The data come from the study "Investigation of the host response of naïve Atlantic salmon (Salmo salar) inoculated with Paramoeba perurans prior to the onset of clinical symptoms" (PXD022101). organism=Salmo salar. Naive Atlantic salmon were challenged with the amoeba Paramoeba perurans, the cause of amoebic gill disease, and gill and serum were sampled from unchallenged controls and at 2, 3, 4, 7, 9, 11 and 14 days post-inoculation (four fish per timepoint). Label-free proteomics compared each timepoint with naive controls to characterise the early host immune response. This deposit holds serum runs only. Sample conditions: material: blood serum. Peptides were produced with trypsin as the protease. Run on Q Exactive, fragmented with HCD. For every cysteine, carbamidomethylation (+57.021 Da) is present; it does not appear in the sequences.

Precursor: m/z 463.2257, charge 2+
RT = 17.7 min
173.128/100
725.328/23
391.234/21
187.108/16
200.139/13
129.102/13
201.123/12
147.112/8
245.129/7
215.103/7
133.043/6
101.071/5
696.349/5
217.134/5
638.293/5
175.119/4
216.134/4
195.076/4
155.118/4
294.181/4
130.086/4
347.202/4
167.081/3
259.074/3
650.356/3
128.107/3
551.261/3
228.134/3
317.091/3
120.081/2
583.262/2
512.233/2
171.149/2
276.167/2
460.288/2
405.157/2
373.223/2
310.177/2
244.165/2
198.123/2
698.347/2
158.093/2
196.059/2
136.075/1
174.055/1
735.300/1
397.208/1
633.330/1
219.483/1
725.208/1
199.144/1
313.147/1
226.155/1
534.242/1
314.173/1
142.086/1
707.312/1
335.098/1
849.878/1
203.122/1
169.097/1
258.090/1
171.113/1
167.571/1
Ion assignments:
imm(F) 120.081
y1-H2O 129.102
y1-NH3 130.086
imm(C(cam)) 133.043
y1 147.112
a2 173.128
b2 201.123
int PF-CO 217.134
int PF 245.129
int CP 258.090
y2 294.181
y3-H2O 373.223
y3 391.234
int CPF 405.157
y4-NH3 534.242
y4 551.261
y5 638.293
y6-H2O 707.312
y6 725.328
Match: SLSSCPFK
Chance of being right: 99%
Modified residues: only the fixed ones
Chemical formula: C40H64N10O13S
Calculated mass: 924.4375 Da
Precursor error: -0.7 ppm
Backbone bonds with an ion: 6 of 7
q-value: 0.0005
Measured neutral mass: 924.437 Da
Order not shown by the fragments: S1-L2